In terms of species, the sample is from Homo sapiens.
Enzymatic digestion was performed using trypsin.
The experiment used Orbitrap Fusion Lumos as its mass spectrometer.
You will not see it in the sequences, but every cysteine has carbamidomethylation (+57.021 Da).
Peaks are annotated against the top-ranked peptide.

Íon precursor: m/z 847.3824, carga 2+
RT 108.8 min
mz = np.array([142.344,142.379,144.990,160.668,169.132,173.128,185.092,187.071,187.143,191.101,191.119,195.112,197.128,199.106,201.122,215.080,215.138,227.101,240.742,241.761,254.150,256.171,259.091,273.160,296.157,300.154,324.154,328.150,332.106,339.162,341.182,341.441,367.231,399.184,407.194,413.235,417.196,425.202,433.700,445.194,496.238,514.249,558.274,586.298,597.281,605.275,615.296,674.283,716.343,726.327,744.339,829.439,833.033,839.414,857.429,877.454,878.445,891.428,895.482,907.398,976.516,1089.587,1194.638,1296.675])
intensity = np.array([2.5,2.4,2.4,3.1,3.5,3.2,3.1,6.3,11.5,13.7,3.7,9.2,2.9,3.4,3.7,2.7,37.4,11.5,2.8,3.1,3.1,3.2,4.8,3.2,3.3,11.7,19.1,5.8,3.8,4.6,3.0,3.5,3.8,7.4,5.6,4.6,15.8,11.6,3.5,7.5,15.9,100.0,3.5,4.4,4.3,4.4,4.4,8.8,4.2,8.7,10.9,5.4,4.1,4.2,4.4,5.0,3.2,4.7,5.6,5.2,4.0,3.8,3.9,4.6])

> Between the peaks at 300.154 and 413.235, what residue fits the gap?
The separation is 113.081, consistent with leucine or isoleucine (L/I) at residue mass 113.084.

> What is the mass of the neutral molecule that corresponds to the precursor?
Taking the proton mass 1.00728 off the m/z and then multiplying by 2 gives 1692.750 Da.

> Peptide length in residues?
Residues: 15.

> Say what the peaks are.
173.128,int(LS-CO)
187.071,b2
191.101,y2
195.112,int(PP)
199.106,int(PE-CO)
201.122,int(LS)
227.101,int(PE)
300.154,b3
324.154,int(PPE)
328.150,int(PET)
332.106,int(SDE)
399.184,y4-H2O
413.235,b4
417.196,y4
425.202,int(PPET)
445.194,int(LSDE)
496.238,y5-H2O
514.249,y5
597.281,b6-H2O
615.296,b6
674.283,y6
716.343,a7
726.327,b7-H2O
744.339,b7
839.414,b8-H2O
857.429,b8

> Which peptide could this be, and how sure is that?
EGILSDEIYCPPETA, high

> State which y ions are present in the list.
y2, y4, y5 and y6.